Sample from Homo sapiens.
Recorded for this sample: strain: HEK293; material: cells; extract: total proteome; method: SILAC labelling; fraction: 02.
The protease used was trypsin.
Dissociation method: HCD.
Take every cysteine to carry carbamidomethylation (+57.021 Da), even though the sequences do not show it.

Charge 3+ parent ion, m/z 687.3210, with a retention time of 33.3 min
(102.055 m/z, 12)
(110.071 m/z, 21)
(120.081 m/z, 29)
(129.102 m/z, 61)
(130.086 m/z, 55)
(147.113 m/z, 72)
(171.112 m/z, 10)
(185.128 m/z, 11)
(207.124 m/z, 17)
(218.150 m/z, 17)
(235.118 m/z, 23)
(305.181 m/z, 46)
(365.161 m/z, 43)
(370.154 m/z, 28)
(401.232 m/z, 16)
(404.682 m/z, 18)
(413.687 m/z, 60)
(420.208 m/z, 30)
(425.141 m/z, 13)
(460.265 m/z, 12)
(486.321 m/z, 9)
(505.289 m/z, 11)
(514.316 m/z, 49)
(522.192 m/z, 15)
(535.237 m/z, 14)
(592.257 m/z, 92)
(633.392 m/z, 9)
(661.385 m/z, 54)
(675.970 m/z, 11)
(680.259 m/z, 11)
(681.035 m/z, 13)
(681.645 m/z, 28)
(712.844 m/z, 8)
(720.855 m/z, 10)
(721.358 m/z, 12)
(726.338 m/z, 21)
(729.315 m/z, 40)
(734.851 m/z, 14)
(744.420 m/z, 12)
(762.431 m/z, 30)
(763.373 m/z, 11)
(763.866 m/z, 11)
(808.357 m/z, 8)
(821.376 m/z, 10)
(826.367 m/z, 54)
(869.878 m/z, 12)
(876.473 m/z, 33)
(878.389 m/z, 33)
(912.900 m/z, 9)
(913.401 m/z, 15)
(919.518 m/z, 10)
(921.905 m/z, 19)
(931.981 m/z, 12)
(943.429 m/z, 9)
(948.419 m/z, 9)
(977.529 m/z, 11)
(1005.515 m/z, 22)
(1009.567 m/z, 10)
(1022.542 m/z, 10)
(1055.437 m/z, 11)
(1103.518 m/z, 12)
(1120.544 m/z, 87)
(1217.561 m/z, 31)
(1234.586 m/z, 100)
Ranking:
1) RIMLFTNEDNPHGN(deam)DSAK 0.99
Precursor mass error: -0.8 ppm
Explained intensity: 87%
Cleavages seen: 15 of 17
From protein: X-ray repair cross-complementing protein 6 (XRCC6, P12956)
Protein's organism: Homo sapiens
Precursor neutral mass: 2058.941 Da
Fragment assignments:
- y1, 147.113
- y2, 218.150
- y3, 305.181
- y4, 420.208
- y5, 535.237
- y6, 592.257
- y7, 729.315
- y7++, 365.161
- y8, 826.367
- y8++, 413.687
- y10, 1055.437
- b3, 401.232
- b4, 514.316
- b5, 661.385
- b6, 762.431
- b7, 876.473
- b8, 1005.515
- b9, 1120.544
- b10, 1234.586
- b12++, 734.851
- b15++, 878.389
- b16++, 921.905
- y1-H2O, 129.102
- y1-NH3, 130.086
- y8-H2O, 808.357
- y8-H2O++, 404.682
- y17-H2O++, 943.429
- b6-H2O, 744.420
- b9-NH3, 1103.518
- b10-NH3, 1217.561
- b12-NH3++, 726.338
- b15-NH3++, 869.878
- b16-H2O++, 912.900
- b17-H2O++, 948.419
- a4, 486.321
- a5, 633.392
- a8, 977.529
- precursor-NH3+++, 681.645
- internal PH-CO, 207.124
- internal PH, 235.118
- internal HGN(deam)D, 425.141
- internal PHGN(deam)D, 522.192
- imm E, 102.055
- imm H, 110.071
- imm F, 120.081
- b16-H2O++ isotope, 913.401